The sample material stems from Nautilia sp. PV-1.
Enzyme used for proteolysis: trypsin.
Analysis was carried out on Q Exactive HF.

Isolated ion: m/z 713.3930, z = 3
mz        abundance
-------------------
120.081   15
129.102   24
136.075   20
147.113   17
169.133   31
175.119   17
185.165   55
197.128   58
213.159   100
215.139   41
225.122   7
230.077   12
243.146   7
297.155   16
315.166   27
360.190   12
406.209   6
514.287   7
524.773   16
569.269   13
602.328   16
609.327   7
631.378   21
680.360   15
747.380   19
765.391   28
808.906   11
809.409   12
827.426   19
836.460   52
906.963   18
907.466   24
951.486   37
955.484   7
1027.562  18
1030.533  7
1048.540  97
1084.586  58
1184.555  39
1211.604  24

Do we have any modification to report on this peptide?
Yes. Modification(s): deamidation on N11.

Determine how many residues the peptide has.
18 residues.

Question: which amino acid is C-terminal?
Arginine (R).

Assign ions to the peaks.
175.119: y1 +R, 836.460: y7, 951.486: y8 +N[+0.9840], 1048.540: y9 +P, 524.773: y9++, 1211.604: y10 +Y, 808.906: y13++ +YNK, 906.963: y15++ +PV, 213.159: b2 +VL, 1030.533: y9-H2O, 185.165: a2, 169.133: int PV-CO, 197.128: int PV, 215.139: int TL, 243.146: int NK, 360.190: int PVY, 406.209: int YNK, 569.269: int YNKY, 602.328: int PVYNK, 765.391: int PVYNKY, 136.075: Imm-Y, 809.409: y13++ M+1, 907.466: y15++ M+1

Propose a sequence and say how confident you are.
VLIPVYNKYPN[+0.9840]GYTLNLR
How sure: 0.99